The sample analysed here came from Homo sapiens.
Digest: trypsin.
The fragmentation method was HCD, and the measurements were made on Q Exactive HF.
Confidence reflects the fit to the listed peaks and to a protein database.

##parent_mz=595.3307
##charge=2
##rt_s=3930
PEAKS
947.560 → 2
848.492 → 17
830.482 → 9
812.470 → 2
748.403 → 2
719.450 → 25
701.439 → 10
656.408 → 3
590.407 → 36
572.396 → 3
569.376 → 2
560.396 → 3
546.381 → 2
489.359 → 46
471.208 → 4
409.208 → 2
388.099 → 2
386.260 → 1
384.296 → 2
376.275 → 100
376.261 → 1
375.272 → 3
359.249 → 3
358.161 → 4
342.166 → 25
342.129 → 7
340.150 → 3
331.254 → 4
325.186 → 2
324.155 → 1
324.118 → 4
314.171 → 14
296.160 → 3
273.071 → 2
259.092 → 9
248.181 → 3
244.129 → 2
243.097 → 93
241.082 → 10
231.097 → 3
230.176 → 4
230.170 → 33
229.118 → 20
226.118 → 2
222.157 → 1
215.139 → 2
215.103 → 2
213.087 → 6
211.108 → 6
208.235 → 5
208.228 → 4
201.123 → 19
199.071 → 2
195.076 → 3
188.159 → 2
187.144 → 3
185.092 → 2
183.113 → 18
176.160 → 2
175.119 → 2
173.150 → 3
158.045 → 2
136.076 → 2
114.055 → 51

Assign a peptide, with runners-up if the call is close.
(ac)-AEVEETLK(tmt)
Estimated confidence: 0.99
Alternatives: -

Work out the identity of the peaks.
376.275 y1, 243.097 b2, 114.055 b1, 489.359 y2, 590.407 y3, 230.170 cleaved tag, 342.166 b3, 719.450 y4, 229.118 internal EV, 201.123 internal EV-CO, 848.492 y5, 314.171 a3, 241.082 internal EE-H2O, 701.439 y4-H2O, 259.092 internal EE, 830.482 y5-H2O, 213.087 internal ET-H2O, 211.108 internal EV-H2O, 358.161 internal EVE, 471.208 b4, 231.097 internal ET, 340.150 internal EVE-H2O, 572.396 y3-H2O, 359.249 y1-NH3, 187.144 internal TL-CO, 947.560 y6, 215.139 internal TL, 215.103 a2, 324.155 b3-H2O

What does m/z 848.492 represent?
The signal at m/z 848.492 corresponds to y5, namely the last 5 residues (EETLK), charge 1+.

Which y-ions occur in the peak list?
y1, y2, y3, y4, y5 and y6.